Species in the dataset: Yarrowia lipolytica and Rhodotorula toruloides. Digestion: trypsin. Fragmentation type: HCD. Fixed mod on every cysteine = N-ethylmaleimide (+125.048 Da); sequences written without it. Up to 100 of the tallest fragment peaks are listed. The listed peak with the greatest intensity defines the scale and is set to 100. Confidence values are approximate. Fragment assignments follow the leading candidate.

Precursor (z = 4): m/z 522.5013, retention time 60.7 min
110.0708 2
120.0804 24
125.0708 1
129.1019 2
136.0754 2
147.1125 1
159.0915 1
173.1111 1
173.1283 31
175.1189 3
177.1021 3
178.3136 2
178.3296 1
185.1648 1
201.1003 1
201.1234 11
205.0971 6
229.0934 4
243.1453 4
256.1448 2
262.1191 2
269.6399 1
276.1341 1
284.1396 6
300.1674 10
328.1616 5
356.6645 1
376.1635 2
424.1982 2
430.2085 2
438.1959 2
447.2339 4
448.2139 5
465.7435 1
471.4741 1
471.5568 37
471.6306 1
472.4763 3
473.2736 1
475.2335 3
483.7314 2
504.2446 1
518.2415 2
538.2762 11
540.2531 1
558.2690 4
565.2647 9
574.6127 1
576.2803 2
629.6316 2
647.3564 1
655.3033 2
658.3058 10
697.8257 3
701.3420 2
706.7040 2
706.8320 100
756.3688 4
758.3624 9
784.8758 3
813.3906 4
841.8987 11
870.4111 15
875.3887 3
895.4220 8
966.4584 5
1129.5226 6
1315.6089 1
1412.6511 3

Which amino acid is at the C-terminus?
Arginine (R).

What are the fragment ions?
175.12 (y1 +R) | 538.28 (y4 +PHE) | 269.64 (y4^2) | 701.34 (y5 +Y) | 758.36 (y6 +G) | 895.42 (y7 +H) | 448.21 (y7^2) | 966.46 (y8 +A) | 483.73 (y8^2) | 1129.52 (y9 +Y) | 565.26 (y9^2) | 1315.61 (y10 +W) | 658.31 (y10^2) | 1412.65 (y11 +P) | 706.83 (y11^2) | 471.56 (y11^3) | 756.37 (y12^2 +V) | 784.88 (y13^2 +G) | 813.39 (y14^2 +G) | 841.90 (y15^2 +G) | 870.41 (y16^2 +G) | 629.63 (y17^3 +F) | 472.48 (y17^4) | 201.12 (b2 +SL) | 576.28 (b7) | 424.20 (y3-NH3) | 697.83 (y11-H2O^2) | 558.27 (b7-H2O) | 173.13 (a2) | 177.10 (int FG-CO) | 205.10 (int FG) | 229.09 (int GGGG) | 256.14 (int PW-CO) | 262.12 (int FGG) | 284.14 (int PW) | 518.24 (int PWYA) | 655.30 (int PWYAH) | 110.07 (imm H) | 120.08 (imm F) | 136.08 (imm Y) | 159.09 (imm W)

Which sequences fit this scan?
{"SLFGGGGVPWYAHGYPHER": 0.99}